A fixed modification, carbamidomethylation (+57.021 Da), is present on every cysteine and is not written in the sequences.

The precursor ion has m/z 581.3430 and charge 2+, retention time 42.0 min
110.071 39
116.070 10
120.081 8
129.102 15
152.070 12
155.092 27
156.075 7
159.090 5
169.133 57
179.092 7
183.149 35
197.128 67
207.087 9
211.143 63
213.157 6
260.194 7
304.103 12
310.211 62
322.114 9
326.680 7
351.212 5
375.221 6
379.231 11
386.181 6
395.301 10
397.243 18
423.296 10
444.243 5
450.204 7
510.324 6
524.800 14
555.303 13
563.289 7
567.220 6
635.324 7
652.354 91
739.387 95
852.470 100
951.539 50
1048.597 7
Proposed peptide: LPVLSPPRWP (prob. 99%)
Mods: none | Elemental formula: C57H88N14O12 | Theoretical neutral mass: 1160.6706 Da | Source protein: Transmembrane 9 superfamily member 2 (TM9SF2, Q99805) | Location: 5-14 | Protein's organism: Homo sapiens | Precursor neutral mass: 1160.671 Da | Order not fixed by the main ion series: P7-W9
Interpreted peaks:
y1 116.070
y4 555.303
y5 652.354
y5 2+ 326.680
y6 739.387
y7 852.470
y8 951.539
y9 1048.597
y9 2+ 524.800
b2 211.143
b3 310.211
b4 423.296
b5 510.324
y5-NH3 635.324
a2 183.149
a4 395.301
internal PV-CO 169.133
internal PV 197.128
internal VL 213.157
internal PPR 351.212
internal PVLS 397.243
immonium W 159.090

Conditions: Species sampled: Homo sapiens. The sample: material: urine; clinical group: healthy; extract: endogenous peptide fraction (ultrafiltrate); fraction: fraction 7-9; method: LC-MS/MS, Q Exactive. Ions fragmented via HCD.